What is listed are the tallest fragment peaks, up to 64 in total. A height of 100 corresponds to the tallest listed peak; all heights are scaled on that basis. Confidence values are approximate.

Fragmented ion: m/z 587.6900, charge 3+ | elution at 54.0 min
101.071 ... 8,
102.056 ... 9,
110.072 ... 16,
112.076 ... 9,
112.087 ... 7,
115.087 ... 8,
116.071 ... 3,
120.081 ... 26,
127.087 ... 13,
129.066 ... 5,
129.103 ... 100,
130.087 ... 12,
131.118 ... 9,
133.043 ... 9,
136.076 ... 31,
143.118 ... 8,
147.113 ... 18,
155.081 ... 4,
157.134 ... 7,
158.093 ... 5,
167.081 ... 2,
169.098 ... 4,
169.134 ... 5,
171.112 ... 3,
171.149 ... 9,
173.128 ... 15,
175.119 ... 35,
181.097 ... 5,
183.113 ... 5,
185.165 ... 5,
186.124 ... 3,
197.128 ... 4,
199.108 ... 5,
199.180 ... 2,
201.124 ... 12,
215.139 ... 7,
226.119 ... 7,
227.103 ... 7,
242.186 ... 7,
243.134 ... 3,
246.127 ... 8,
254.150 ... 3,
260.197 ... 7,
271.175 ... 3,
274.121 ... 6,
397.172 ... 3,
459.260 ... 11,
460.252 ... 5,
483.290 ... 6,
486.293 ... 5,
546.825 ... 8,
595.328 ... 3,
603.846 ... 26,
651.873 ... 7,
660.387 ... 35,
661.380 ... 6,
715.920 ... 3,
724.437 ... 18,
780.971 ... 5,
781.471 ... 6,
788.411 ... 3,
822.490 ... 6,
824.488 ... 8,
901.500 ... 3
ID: LSLKLNGGRHVQGILR, probability 0.99
Calculated monoisotopic mass: 1760.0533 Da
Bonds covered: 8 of 15
Source protein: Small nuclear ribonucleoprotein G (SNRPG, P62308)
Location: 17-32
Precursor neutral mass: 1760.048 Da
Order not shown by the fragments: G7-R9, H10-L15
Fragment matches: y12^2 = 660.387; y1 = 175.119; y11^2 = 603.846; y13^2 = 724.437; immonium H = 110.072; a2 = 173.128; b2 = 201.124; y10^2 = 546.825; immonium Q = 101.071; y15^2 = 824.488; immonium R-17 = 112.087; y12-17^2 = 651.873; y13^3 = 483.290; y7 = 822.490; y14^2 isotope = 781.471; y1-17 = 158.093; b2-18 = 183.113; y14^2 = 780.971; y11-17^2 = 595.328; y2-17 = 271.175; y13-17^2 = 715.920

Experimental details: Taxonomy: Homo sapiens. The sample: material: peripheral blood mononuclear cells; treatment: inflammatory stimulation; extract: nuclear proteins; method: Q Exactive LC-MS/MS. Protease used: trypsin. Ion dissociation was performed by HCD.